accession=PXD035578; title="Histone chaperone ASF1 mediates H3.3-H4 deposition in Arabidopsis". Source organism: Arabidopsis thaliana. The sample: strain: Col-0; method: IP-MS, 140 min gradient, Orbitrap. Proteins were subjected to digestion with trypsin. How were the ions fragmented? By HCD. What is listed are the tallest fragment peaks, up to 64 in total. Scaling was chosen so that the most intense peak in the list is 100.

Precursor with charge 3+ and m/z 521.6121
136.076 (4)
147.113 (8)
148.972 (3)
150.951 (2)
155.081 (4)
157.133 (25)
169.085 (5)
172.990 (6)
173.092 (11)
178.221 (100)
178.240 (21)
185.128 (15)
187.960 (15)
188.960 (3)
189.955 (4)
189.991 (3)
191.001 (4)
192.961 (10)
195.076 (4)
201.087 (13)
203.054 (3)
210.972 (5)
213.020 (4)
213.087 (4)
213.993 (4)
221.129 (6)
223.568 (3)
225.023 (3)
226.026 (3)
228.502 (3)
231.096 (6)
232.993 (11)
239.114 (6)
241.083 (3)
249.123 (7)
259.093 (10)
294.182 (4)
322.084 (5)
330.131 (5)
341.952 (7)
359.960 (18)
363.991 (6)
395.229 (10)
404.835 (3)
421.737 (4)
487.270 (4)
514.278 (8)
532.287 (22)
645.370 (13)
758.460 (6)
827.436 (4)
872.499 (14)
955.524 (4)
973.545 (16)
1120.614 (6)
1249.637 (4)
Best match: LAEEFTNLLHTFK [high]
Modified residues: none | Chemical formula: C73H111N17O21 | Precursor mass error: +0.3 ppm | Measured neutral mass: 1561.814 Da
Fragment matches: y1 = 147.113; a2 = 157.133; b2 = 185.128; y2 = 294.182; AEE internal = 330.131; y3 = 395.229; y4-H2O = 514.278; y4 = 532.287; y5 = 645.370; y6 = 758.460; y7 = 872.499; y8 = 973.545; y9 = 1120.614